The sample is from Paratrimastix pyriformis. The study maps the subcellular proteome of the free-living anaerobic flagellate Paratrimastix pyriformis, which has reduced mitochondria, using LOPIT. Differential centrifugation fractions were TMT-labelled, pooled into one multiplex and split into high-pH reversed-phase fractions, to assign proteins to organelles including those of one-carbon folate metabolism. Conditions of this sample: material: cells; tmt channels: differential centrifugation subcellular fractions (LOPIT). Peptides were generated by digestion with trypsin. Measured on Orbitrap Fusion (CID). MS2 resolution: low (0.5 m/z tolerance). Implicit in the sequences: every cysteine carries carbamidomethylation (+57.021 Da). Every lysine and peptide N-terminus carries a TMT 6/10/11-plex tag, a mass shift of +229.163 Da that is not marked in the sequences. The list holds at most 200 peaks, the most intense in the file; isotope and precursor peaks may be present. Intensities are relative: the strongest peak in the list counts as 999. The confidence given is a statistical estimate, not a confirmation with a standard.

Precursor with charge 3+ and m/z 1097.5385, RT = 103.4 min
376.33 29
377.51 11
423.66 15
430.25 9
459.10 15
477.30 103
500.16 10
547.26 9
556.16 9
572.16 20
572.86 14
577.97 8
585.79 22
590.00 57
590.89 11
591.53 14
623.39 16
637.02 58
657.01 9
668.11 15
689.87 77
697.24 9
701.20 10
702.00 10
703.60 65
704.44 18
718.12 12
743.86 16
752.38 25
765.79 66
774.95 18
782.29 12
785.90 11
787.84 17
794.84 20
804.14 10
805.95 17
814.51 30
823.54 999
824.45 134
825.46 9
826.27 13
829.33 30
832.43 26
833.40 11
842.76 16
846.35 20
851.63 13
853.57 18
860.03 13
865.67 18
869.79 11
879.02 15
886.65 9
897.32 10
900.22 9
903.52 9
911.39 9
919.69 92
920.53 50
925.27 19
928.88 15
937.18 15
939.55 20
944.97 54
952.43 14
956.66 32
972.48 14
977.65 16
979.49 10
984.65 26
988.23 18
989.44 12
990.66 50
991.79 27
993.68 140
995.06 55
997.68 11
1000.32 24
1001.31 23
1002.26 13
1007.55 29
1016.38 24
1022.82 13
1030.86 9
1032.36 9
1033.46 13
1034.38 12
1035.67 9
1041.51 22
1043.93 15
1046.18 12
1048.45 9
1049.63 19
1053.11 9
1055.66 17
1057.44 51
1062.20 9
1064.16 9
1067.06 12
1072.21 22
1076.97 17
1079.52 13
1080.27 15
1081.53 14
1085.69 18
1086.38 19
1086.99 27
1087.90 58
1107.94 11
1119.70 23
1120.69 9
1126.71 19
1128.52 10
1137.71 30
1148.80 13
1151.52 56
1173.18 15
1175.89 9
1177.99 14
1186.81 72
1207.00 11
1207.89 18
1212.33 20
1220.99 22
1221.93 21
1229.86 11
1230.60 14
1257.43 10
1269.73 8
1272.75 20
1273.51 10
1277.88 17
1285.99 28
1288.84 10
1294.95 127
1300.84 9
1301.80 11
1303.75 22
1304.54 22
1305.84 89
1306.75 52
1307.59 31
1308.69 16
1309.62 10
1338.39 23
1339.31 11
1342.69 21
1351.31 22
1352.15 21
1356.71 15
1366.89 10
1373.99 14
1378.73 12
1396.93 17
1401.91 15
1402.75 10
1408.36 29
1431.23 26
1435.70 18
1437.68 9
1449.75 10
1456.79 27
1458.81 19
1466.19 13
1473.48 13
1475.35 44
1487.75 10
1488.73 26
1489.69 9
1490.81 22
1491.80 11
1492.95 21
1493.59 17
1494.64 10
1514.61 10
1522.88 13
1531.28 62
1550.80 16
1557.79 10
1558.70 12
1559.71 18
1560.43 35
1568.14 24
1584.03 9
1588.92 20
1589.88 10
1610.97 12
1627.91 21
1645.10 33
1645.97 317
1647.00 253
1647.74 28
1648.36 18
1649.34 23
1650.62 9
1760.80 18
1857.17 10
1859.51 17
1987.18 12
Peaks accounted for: [(376.33, "y1 +K"), (477.30, "y2 +T"), (703.60, "y4 +LI"), (919.69, "y6 +SE"), (990.66, "y7 +A"), (1119.70, "y8 +E"), (1305.84, "y10 +GE"), (1645.97, "y14"), (1431.23, "y24++"), (1272.75, "b9"), (637.02, "b9++"), (993.68, "b16++"), (1186.81, "b20++"), (1294.95, "b22++ +SE"), (1351.31, "b23++ +L"), (823.54, "y14++ or b12++"), (377.51, "y1 iso1"), (704.44, "y4 iso1"), (920.53, "y6 iso1"), (991.79, "y7 iso1"), (1120.69, "y8 iso1"), (1306.75, "y10 iso1"), (1647.00, "y14 iso1")]
Best hit: LSMERPAEEEEDGPGEGEEASELITK (99%)
Modifications: only the fixed ones
Chemical formula: C132[13C]8H226N32[15N]2O54S
Calculated monoisotopic mass: 3289.5913 Da
Mass error: +0.7 ppm
Matched intensity: 44%
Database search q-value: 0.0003
Stretches of unproven order: L1-S2, M3-E9, E10-D12, G13-E16, G17-E18, S21-E22